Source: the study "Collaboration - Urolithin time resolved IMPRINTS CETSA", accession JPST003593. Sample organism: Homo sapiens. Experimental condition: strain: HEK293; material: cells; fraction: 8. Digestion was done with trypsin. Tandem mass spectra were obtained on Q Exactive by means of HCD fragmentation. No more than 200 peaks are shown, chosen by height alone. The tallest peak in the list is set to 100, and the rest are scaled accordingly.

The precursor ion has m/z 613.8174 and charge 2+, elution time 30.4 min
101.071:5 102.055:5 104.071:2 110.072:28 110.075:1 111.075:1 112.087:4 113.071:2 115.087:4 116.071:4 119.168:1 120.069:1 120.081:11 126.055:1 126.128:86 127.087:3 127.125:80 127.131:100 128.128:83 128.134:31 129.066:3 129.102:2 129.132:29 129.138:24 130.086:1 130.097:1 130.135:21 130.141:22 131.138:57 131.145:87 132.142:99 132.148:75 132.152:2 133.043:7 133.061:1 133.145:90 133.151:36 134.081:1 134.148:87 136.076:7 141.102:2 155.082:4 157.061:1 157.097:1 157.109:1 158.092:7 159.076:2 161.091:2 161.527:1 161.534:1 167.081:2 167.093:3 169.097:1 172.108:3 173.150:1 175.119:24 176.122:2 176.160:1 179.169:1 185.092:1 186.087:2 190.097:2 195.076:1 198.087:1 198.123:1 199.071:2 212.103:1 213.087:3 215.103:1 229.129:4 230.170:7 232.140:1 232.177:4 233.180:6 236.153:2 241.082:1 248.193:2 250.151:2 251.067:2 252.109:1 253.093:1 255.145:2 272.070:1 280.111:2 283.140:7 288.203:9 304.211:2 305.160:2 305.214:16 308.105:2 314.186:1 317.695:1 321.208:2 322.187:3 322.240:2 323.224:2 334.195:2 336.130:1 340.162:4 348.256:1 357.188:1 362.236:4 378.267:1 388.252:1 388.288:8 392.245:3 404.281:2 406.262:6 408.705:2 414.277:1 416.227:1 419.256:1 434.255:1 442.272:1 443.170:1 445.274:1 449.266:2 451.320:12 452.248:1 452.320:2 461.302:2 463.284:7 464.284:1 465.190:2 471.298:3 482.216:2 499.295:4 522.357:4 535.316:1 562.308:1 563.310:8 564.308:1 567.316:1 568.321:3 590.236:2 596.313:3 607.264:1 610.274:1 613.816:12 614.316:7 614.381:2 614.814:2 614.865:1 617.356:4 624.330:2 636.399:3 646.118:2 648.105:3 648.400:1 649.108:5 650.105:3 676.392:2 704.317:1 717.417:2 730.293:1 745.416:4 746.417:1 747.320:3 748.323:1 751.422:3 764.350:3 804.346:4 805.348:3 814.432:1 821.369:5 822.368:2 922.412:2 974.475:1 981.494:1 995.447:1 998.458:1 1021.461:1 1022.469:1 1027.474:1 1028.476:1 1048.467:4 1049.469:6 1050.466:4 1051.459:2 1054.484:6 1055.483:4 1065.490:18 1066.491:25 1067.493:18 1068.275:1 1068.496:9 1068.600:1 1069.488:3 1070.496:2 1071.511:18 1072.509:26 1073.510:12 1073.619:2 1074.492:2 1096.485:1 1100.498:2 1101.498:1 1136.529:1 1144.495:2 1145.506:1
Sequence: (+304.21)-TGPGQC(+57.02)FR [99%]
Precursor error: +0.3 ppm; Share of listed intensity explained: 71%; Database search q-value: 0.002; Precursor neutral mass: 1225.620 Da
Explained peaks:
175.119 y1
322.187 y2
482.216 y3
610.274 y4
764.350 y6
821.369 y7
406.262 b1
463.284 b2
617.356 b4
745.416 b5
157.109 y1-H2O
158.092 y1-NH3
305.160 y2-NH3
465.190 y3-NH3
747.320 y6-NH3
804.346 y7-NH3
445.274 b2-H2O
378.267 a1
717.417 a5
613.816 precursor^2
101.071 immonium Q
112.087 immonium R-NH3
120.081 immonium F
133.043 immonium C(cam)
305.214 intact tag
126.128 tag reporter
127.125 tag reporter
127.131 tag reporter
128.128 tag reporter
128.134 tag reporter
129.132 tag reporter
129.138 tag reporter
130.135 tag reporter
130.141 tag reporter
131.138 tag reporter
131.145 tag reporter
132.142 tag reporter
132.148 tag reporter
132.152 tag reporter
133.145 tag reporter
133.151 tag reporter
134.148 tag reporter
176.122 y1 M+1
464.284 b2 M+1
614.316 precursor^2 M+1
614.814 precursor^2 M+2
746.417 b5 M+1
748.323 y6-NH3 M+1
805.348 y7-NH3 M+1
822.368 y7 M+1